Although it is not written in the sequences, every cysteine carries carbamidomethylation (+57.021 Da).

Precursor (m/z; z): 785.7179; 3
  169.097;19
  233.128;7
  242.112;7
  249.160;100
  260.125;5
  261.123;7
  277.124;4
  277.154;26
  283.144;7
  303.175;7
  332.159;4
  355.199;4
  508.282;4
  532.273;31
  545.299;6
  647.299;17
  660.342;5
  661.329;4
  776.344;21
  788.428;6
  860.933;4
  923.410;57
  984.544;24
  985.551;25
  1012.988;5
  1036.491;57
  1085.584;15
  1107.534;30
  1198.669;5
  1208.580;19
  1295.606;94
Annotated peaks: 303.175: y3, 545.299: y5, 788.428: y7, 984.544: y9, 1085.584: y10, 1198.669: y11, 169.097: b2, 332.159: b3, 985.551: y9 M+1
Possible peptides:
* APYFEGMTMELTPVKDIEGAR [90%]
PTMs: none | Theoretical neutral mass: 2354.1287 Da | Precursor mass error: +1.4 ppm | Bonds covered: 8 of 20 | Order not shown by the fragments: A1-P2, F4-E10, P13-V14, K15-D16, I17-E18, G19-R21
Likely co-fragmented peptide: YISTALFEDLRED/2 at m/z 786.38, with 277.154: b2, 532.273: y4, 647.299: y5, 923.410: y7, 1036.491: y8, 1208.580: y10, 1295.606: y11

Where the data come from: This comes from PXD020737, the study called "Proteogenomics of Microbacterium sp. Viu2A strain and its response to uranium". Sample: Microbacterium sp. Recorded for this sample: strain: Viu2A. Cleaved with trypsin. The mass spectrometer was Q Exactive HF.